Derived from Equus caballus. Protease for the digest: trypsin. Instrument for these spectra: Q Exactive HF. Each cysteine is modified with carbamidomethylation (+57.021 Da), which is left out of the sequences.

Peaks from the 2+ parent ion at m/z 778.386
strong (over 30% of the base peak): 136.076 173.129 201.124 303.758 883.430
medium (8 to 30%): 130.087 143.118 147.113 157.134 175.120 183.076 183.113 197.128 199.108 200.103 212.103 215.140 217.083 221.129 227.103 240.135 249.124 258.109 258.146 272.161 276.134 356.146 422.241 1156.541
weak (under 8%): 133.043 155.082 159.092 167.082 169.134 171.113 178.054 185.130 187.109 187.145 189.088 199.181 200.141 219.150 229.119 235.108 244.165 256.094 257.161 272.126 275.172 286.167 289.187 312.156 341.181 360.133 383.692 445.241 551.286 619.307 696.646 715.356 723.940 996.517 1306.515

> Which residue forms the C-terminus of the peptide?
K (lysine).

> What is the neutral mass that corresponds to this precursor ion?
Using (m/z − 1.00728) × 2, the mass is 1554.757 Da.

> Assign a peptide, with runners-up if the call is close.
SLAQCLGFQEFQK 99%

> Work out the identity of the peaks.
130.09 [y1-17]; 133.04 [immonium C(cam)]; 147.11 [y1]; 173.13 [a2]; 183.11 [b2-18]; 201.12 [b2]; 244.17 [a3]; 257.16 [y2-18]; 258.15 [y2-17]; 272.16 [b3]; 275.17 [y2]; 360.13 [int(AQC)]; 422.24 [y3]; 551.29 [y4]; 883.43 [y7]; 996.52 [y8]; 1156.54 [y9]

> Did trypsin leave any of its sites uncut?
No missed cleavages.